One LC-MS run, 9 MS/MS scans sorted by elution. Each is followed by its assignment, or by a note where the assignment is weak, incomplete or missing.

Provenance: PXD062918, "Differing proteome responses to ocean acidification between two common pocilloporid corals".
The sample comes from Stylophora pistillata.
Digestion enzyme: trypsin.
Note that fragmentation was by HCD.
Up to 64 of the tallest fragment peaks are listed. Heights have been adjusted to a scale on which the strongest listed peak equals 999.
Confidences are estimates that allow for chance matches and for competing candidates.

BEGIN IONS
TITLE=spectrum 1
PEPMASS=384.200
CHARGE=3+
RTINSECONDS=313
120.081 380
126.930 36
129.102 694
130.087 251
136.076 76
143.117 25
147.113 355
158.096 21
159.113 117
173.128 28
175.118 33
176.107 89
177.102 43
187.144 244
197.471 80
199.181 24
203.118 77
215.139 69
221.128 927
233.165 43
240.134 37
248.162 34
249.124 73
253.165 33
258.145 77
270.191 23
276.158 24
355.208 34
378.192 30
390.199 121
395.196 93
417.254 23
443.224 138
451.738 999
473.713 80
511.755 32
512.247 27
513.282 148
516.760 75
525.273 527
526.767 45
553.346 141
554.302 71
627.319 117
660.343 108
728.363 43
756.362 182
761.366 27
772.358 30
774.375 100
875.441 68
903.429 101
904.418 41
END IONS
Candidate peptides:
* TFIRQDNEK [0.95]
Taxon: Stylophora pistillata
Matched peaks:
147.11 → y(1)+
276.16 → y(2)+
390.20 → y(3)+
395.20 → y(6)++
451.74 → y(7)++
525.27 → y(8)++
249.12 → b(2)+
875.44 → b(7)+
129.10 → y(1)-H2O+
130.09 → y(1)-NH3+
258.15 → y(2)-H2O+
772.36 → y(6)-NH3+
443.22 → y(7)-NH3++
516.76 → y(8)-NH3++
221.13 → a(2)+
378.19 → precursor-H2O+++
270.19 → internal IR
513.28 → internal IRQD
120.08 → Imm-F

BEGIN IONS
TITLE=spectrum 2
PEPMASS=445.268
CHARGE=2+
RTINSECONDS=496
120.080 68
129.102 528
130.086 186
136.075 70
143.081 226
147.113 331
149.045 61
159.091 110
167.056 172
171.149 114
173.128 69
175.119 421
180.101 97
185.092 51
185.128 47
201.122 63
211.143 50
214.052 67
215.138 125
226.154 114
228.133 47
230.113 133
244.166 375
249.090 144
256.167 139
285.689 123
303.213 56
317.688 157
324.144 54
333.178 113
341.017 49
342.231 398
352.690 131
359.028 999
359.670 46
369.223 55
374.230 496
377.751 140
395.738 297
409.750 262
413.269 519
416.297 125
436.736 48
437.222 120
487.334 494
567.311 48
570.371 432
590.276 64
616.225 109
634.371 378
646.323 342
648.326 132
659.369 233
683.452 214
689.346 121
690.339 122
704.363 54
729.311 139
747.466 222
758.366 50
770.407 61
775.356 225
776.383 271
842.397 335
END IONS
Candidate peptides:
* AALM(+15.99)ALKR [0.99]
Taxon: Stylophora pistillata
Matched peaks:
175.12 → y(1)+
303.21 → y(2)+
416.30 → y(3)+
487.33 → y(4)+
634.37 → y(5)+
317.69 → y(5)++
374.23 → y(6)++
409.75 → y(7)++
143.08 → b(2)+
256.17 → b(3)+
570.37 → y(5)-CH4SO+
285.69 → y(5)-CH4SO++
683.45 → y(6)-CH4SO+
342.23 → y(6)-CH4SO++
377.75 → y(7)-CH4SO++
413.27 → precursor-CH4SO++

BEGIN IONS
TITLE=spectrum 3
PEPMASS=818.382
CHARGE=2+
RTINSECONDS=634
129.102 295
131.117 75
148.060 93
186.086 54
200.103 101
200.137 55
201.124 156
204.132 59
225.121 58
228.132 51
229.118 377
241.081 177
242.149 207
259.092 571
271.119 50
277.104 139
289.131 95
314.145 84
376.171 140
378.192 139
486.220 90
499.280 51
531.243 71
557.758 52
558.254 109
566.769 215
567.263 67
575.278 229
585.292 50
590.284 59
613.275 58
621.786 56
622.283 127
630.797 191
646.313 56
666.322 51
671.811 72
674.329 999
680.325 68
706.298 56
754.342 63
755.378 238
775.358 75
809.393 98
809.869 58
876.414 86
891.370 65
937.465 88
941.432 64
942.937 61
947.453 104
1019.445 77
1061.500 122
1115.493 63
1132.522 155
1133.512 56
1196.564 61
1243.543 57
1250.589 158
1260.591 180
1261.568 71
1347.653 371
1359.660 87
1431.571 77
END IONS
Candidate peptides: not identified

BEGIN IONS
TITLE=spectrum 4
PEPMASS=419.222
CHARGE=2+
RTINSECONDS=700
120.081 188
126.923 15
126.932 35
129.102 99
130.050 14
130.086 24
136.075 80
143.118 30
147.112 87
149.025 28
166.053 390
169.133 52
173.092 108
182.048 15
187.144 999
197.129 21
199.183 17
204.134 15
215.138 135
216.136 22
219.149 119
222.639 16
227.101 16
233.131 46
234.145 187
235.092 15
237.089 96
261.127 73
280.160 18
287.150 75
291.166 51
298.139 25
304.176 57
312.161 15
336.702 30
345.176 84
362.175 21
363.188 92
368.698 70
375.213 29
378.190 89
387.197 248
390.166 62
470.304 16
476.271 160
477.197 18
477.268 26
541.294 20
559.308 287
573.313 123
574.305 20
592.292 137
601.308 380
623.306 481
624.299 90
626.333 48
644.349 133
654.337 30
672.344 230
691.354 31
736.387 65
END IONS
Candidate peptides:
* TIM(+15.99)IESK [0.95]
Matched peaks:
147.11 → y(1)+
234.15 → y(2)+
363.19 → y(3)+
476.27 → y(4)+
623.31 → y(5)+
312.16 → y(5)++
736.39 → y(6)+
368.70 → y(6)++
215.14 → b(2)+
362.18 → b(3)+
129.10 → y(1)-H2O+
130.09 → y(1)-NH3+
216.14 → y(2)-H2O+
345.18 → y(3)-H2O+
559.31 → y(5)-CH4SO+
280.16 → y(5)-CH4SO++
336.70 → y(6)-CH4SO++
197.13 → b(2)-H2O+
187.14 → a(2)+
390.17 → internal M(+15.99)IE
477.20 → internal M(+15.99)IES

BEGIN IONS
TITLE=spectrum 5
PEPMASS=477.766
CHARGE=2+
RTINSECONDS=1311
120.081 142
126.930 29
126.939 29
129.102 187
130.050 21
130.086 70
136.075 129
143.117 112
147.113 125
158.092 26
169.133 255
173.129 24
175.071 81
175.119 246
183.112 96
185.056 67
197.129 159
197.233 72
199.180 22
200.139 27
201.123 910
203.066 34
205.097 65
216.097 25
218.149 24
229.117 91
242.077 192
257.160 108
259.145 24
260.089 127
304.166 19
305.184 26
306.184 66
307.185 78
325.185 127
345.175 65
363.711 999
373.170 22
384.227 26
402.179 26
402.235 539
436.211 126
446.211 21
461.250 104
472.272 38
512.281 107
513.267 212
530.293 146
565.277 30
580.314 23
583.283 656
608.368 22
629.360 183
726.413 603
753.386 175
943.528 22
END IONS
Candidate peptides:
* DLPVQPGTK [0.98]
Taxon: Stylophora pistillata
Matched peaks:
147.11 → y(1)+
305.18 → y(3)+
402.24 → y(4)+
530.29 → y(5)+
629.36 → y(6)+
726.41 → y(7)+
363.71 → y(7)++
229.12 → b(2)+
129.10 → y(1)-H2O+
130.09 → y(1)-NH3+
384.23 → y(4)-H2O+
512.28 → y(5)-H2O+
513.27 → y(5)-NH3+
201.12 → a(2)+
169.13 → internal PV-CO
197.13 → internal PV
325.19 → internal PVQ
Probably co-isolated: DSGIFSSSR, 2+, precursor 478.23. Ions: y(1)+ 175.12, b(2)+ 203.07, b(3)+ 260.09, b(4)+ 373.17, y(4)+ 436.21, y(5)+ 583.28, y(7)+ 753.39

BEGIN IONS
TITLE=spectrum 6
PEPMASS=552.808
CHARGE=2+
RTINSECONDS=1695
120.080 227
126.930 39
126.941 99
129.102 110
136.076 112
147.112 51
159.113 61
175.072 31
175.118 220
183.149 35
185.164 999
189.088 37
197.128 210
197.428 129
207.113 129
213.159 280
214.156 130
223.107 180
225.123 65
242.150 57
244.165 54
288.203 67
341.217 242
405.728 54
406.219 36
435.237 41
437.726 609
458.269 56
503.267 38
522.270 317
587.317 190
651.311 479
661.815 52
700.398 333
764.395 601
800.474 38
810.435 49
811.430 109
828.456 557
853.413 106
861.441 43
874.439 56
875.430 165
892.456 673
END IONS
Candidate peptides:
* VIQLESM(+15.99)IR [0.99]
Taxon: Stylophora pistillata
Matched peaks:
175.12 → y(1)+
288.20 → y(2)+
435.24 → y(3)+
522.27 → y(4)+
651.31 → y(5)+
764.40 → y(6)+
892.46 → y(7)+
503.27 → y(8)++
213.16 → b(2)+
341.22 → b(3)+
458.27 → y(4)-CH4SO+
587.32 → y(5)-CH4SO+
700.40 → y(6)-CH4SO+
828.46 → y(7)-CH4SO+
874.44 → y(7)-H2O+
875.43 → y(7)-NH3+
437.73 → y(7)-H2O++
185.16 → a(2)+
214.16 → internal IQ-CO
242.15 → internal IQ

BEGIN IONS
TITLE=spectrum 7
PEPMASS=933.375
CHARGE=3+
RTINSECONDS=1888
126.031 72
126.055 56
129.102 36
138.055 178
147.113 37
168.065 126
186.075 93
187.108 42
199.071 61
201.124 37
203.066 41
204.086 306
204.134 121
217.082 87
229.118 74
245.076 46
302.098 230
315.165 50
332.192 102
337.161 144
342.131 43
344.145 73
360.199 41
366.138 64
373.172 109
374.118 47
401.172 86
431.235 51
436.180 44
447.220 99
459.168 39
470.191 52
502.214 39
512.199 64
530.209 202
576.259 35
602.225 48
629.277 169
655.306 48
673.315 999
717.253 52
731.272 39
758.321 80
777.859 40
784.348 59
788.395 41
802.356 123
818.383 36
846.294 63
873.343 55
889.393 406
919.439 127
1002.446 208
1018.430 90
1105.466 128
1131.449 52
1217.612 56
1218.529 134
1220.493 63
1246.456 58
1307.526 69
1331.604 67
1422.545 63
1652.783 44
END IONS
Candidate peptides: none found

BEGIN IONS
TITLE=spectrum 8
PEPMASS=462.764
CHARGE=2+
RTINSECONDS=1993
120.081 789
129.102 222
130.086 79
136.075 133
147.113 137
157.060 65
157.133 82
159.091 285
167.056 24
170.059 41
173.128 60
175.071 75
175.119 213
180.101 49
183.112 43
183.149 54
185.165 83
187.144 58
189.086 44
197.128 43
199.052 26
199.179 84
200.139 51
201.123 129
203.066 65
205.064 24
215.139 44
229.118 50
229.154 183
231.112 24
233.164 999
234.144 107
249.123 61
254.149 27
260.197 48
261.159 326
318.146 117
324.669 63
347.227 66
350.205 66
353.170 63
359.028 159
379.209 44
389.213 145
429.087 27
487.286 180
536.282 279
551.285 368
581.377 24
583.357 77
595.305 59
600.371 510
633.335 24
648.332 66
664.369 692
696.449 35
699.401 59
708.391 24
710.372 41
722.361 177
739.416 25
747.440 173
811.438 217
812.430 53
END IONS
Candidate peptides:
* LFIGM(+15.99)ISK [0.90]
Taxon: Stylophora pistillata
Matched peaks:
147.11 → y(1)+
234.14 → y(2)+
347.23 → y(3)+
551.29 → y(5)+
664.37 → y(6)+
811.44 → y(7)+
261.16 → b(2)+
129.10 → y(1)-H2O+
130.09 → y(1)-NH3+
487.29 → y(5)-CH4SO+
600.37 → y(6)-CH4SO+
747.44 → y(7)-CH4SO+
233.16 → a(2)+
173.13 → internal IS-CO
183.11 → internal IS-H2O
201.12 → internal IS
205.06 → internal GM(+15.99)
318.15 → internal IGM(+15.99)
120.08 → Imm-F

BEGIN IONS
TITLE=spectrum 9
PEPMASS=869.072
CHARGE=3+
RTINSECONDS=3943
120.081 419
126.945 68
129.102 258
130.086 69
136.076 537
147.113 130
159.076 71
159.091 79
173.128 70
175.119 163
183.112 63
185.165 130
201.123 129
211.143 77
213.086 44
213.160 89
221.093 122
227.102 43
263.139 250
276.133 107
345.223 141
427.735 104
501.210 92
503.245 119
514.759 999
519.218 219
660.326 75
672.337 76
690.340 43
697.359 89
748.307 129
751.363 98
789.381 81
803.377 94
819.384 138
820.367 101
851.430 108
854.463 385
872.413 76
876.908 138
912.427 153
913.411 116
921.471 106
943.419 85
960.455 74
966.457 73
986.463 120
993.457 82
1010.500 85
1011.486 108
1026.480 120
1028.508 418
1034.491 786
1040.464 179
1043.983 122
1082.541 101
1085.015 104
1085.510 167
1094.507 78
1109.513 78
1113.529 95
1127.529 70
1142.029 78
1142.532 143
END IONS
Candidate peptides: none found